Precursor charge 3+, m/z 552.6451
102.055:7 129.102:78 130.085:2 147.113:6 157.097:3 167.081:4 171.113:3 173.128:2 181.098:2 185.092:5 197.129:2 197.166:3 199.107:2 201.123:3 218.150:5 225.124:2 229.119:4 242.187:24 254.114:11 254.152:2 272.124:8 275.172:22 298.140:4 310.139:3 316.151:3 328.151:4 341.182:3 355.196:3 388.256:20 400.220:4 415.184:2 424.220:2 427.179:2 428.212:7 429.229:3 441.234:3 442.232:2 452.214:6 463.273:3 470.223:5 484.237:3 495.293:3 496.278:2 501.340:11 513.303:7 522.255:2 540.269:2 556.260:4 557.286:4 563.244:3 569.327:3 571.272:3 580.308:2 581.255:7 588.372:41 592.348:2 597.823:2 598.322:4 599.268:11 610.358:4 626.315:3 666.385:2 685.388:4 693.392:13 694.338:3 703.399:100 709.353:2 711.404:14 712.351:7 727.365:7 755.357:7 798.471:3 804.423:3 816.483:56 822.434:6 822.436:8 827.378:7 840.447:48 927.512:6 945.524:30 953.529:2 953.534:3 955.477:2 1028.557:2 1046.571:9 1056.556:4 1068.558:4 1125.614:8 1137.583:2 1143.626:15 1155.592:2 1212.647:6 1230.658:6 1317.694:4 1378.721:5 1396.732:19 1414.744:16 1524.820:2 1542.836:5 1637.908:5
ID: IKPSSPTELDSLLGAK 99%
Mods: none
Molecular formula: C73H126N18O25
Precursor error: -0.4 ppm
Intensity explained: 83%
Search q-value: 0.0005
Precursor neutral mass: 1654.913 Da
Order not fixed by the main ion series: none
Assigned peaks:
imm. E	102.055
y1-H2O	129.102
y1-NH3	130.085
y1	147.113
internal-PS-CO	157.097
internal-PS-H2O	167.081
internal-LG	171.113
internal-PT-H2O	181.098
internal-PS	185.092
internal-PT	199.107
y2-NH3	201.123
y2	218.150
internal-LD	229.119
b2	242.187
internal-PSS-H2O	254.114
internal-PSS	272.124
y3	275.172
internal-LDS-H2O	298.140
internal-PTE-H2O	310.139
internal-LDS	316.151
internal-PTE	328.151
y4	388.256
internal-KPSS	400.220
internal-SPTE	415.184
internal-PTEL	441.234
internal-PSSPT	470.223
b5-H2O	495.293
b5-NH3	496.278
y5	501.340
b5	513.303
internal-PTELD	556.260
y6	588.372
b6-H2O	592.348
internal-PSSPTE	599.268
b6	610.358
y7-H2O	685.388
b7-H2O	693.392
y7	703.399
b7	711.404
y8-H2O	798.471
y8	816.483
b8-H2O	822.436
b8	840.447
y9-H2O	927.512
y9	945.524
b9	953.529
y10-H2O	1028.557
y10	1046.571
b10	1068.558
y11-H2O	1125.614
b11-H2O	1137.583
y11	1143.626
b11	1155.592
y12-H2O	1212.647
y12	1230.658
y13	1317.694
y14-H2O	1396.732
y14	1414.744
y15-H2O	1524.820
y15	1542.836

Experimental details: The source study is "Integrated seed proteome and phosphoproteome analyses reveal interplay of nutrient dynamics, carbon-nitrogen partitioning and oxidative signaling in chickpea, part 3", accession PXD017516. Taxonomy: Cicer arietinum. Enzymatic digestion was performed using trypsin. Tandem mass spectra were obtained on TripleTOF 6600.